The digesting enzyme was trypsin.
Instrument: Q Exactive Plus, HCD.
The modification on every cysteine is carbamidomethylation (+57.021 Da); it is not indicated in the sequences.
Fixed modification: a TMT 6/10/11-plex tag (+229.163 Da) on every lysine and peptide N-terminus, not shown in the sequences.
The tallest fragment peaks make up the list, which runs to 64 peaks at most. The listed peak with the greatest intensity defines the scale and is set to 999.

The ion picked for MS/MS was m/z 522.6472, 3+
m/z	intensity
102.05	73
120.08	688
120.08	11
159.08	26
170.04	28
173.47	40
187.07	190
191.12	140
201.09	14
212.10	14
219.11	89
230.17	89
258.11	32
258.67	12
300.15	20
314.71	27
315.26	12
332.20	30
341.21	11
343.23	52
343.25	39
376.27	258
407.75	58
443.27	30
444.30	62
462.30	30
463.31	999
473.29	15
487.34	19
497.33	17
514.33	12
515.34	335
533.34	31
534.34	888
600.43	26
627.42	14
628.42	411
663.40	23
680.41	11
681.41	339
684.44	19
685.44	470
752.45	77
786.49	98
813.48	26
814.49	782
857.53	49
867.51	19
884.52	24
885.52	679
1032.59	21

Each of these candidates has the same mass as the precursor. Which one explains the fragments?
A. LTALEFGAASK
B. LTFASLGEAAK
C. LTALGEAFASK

The peptide is LTALGEAFASK (C).

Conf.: 99%
Annotation:
376.27	y1
463.31	y2
534.34	y3
681.41	y4
341.21	y4(2+)
752.45	y5
343.25	b1
444.30	b2
515.34	b3
628.42	b4
685.44	b5
814.49	b6
885.52	b7
1032.59	b8
258.67	y3-H2O(2+)
663.40	y4-H2O
332.20	y4-H2O(2+)
497.33	b3-H2O
867.51	b7-H2O
315.26	a1
487.34	a3
600.43	a4
786.49	a6
857.53	a7
159.08	internal AS
187.07	internal GE
191.12	internal AF-CO
201.09	internal EA
219.11	internal AF
258.11	internal GEA
300.15	internal LGE
102.05	imm E
120.08	imm F
230.17	tag ion